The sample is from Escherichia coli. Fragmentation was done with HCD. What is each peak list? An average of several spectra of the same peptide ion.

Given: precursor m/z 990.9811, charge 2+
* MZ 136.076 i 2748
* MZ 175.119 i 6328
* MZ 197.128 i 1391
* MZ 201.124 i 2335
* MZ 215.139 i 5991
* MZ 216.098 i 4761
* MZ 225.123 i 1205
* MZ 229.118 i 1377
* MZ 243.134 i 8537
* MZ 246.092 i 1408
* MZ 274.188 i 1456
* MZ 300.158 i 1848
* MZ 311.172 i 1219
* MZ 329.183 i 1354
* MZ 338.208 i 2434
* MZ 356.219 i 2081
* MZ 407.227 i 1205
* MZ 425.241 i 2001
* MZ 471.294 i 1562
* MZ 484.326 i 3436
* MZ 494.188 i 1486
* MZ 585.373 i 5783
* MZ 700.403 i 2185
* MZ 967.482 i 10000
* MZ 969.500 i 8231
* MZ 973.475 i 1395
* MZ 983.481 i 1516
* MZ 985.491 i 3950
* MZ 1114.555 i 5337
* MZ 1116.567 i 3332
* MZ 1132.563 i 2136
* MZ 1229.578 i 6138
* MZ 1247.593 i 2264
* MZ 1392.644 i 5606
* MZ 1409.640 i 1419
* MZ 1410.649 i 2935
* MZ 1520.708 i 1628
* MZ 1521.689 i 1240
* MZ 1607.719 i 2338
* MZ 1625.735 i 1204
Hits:
- ELLSQYD(+15.99)FPGDDTPIVR	confident
Mods: oxidation on D7 | Theoretical neutral mass: 1979.9476 Da
Peak labels: imm Y = 136.076, y(1) = 175.119, internal-LS = 201.124, a(2) = 215.139, internal-SQ = 216.098, b(2)-H2O = 225.123, b(2) = 243.134, y(2) = 274.188, internal-LSQ-H2O = 311.172, internal-LSQ = 329.183, b(3)-H2O = 338.208, b(3) = 356.219, b(4)-H2O = 425.241, y(4) = 484.326, y(5) = 585.373, y(6) = 700.403, y(9) = 969.500, y(10) = 1116.567, y(11)-H2O = 1229.578, y(11) = 1247.593, y(12)-H2O = 1392.644, y(12) = 1410.649, y(13)-H2O = 1520.708, y(13)-NH3 = 1521.689, y(14)-H2O = 1607.719, y(14) = 1625.735